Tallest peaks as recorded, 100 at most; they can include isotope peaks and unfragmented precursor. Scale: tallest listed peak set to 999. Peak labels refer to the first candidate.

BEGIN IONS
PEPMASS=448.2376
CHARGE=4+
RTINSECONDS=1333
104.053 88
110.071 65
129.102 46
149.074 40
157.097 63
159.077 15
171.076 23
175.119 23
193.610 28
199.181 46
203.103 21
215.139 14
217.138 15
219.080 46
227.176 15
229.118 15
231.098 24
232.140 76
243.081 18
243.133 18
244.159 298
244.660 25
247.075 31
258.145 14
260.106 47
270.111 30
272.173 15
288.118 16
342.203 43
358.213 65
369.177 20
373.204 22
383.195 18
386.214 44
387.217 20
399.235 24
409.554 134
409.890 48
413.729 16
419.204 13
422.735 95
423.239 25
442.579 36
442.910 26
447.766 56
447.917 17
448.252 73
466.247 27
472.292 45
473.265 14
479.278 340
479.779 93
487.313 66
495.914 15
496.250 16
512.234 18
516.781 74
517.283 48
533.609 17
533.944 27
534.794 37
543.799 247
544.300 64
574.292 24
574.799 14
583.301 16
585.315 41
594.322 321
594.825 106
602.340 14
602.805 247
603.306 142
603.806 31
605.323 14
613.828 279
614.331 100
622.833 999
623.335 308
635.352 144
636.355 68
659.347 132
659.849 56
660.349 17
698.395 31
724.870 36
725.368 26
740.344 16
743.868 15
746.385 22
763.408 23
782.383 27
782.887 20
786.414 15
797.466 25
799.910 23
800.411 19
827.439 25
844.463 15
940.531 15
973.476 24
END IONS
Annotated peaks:
y1	175.119
y2	232.140
y6²⁺	373.204
y8²⁺	473.265
y9²⁺	516.781
y10²⁺	574.292
y10³⁺	383.195
y11²⁺	602.805
y12²⁺	659.347
y13²⁺	724.870
y14²⁺	782.383
b2	227.176
b3	342.203
a2	199.181
imm(M)	104.053
y9²⁺ M+1	517.283
y11²⁺ M+1	603.306
y11²⁺ M+2	603.806
y12²⁺ M+1	659.849
y12²⁺ M+2	660.349
y13²⁺ M+1	725.368
y14²⁺ M+1	782.887
Peptide: ILDMIGDSSIRKNDGR (99%)
Mods: none; Chemical formula: C73H128N24O26S; Precursor error: +3.4 ppm; Share of listed intensity explained: 19%; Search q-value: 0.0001; From protein: Uncharacterized protein (Amuc_1149, B2UR90); Residues whose order the peaks leave open: S9-I10, R11-D14
Probably co-isolated: VGTELEIDVRGR/3 at m/z 448.58, with b2 157.097, b3 258.145, y4 487.313, y5 602.340, y7 844.463

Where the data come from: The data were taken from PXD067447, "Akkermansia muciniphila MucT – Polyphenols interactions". Source species: Akkermansia muciniphila ATCC BAA-835. Recorded for this sample: strain: MucT (ATCC BAA-835); material: cells; medium: basal medium; treatment: vehicle control; time: 12 h. Enzymatic digestion was performed using trypsin. Instrument and fragmentation method: Orbitrap Exploris 480, HCD.